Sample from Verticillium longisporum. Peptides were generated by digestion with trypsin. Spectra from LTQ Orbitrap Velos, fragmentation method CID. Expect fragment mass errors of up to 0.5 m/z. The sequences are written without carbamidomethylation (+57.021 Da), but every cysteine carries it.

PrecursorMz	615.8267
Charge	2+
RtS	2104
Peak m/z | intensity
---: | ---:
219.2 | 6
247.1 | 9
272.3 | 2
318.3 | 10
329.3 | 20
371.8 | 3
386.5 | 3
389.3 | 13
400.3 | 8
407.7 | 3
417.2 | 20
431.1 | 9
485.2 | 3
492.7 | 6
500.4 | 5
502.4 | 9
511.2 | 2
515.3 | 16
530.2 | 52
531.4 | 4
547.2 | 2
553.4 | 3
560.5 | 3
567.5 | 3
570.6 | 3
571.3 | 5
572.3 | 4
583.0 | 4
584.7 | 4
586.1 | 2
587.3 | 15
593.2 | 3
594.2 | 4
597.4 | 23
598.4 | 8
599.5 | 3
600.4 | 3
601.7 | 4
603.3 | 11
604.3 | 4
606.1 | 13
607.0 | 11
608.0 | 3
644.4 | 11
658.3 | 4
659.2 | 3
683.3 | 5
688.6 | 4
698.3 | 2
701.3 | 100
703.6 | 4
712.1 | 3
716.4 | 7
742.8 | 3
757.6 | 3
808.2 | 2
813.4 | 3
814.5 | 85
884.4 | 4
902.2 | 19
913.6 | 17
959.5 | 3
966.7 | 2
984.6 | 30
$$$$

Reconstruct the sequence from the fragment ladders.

Neutral precursor mass: 1229.639 Da, from m/z 615.8267 at charge 2+.

Reading the y ions from the C-terminus, with water plus a proton (19.018) as the start:
y2 272.3: +253.3 = a gap that fits P + R (order open)
y3 329.3: +57.0 = G
y4 400.3: +71.0 = A
y5 515.3: +115.0 = D
y6 644.4: +129.1 = E
y7 701.3: +56.9 = G
y8 814.5: +113.2 = L/I
y9 913.6: +99.1 = V
y10 984.6: +71.0 = A
From the last y ion up to MH+: 246.0 = a gap that fits D + M, or F + V, or M(+15.99) + V (order open)

The b ladder begins at 1.007 (a proton) and is read from the N-terminus:
b2 247.1: +246.1 = a gap that fits D + M, or F + V, or M(+15.99) + V (order open)
b3 318.3: +71.2 = A
b4 417.2: +98.9 = V
b5 530.2: +113.0 = L/I
b6 587.3: +57.1 = G
b7 716.4: +129.1 = E
b? 959.5: +243.1 = a gap that fits D + K/Q, or E + N, or G + W, or R + S (order open)
Difference between MH+ less water and the last b ion: 253.1 = a gap that fits P + R (order open)

From these steps alone: [246.1]AVLGEDAG[253.3]. Leu and Ile weigh the same, so both are written L.

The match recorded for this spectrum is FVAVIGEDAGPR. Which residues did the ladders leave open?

FV weighs 246.137, for the gap of 246.1.
PR weighs 253.154, for the gap of 253.3.
The peptide's calculated mass is 1229.640 Da.

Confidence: firm
Peak annotations: 701.3 = y7; 814.5 = y8; 530.2 = b5; 984.6 = y10; 417.2 = b4; 329.3 = y3; 913.6 = y9; 515.3 = y5; 587.3 = b6; 389.3 = a4; 644.4 = y6; 318.3 = b3; 247.1 = b2; 502.4 = a5; 400.3 = y4; 716.4 = b7; 219.2 = a2; 683.3 = y7-H2O; 813.4 = b8-H2O; 959.5 = b10; 272.3 = y2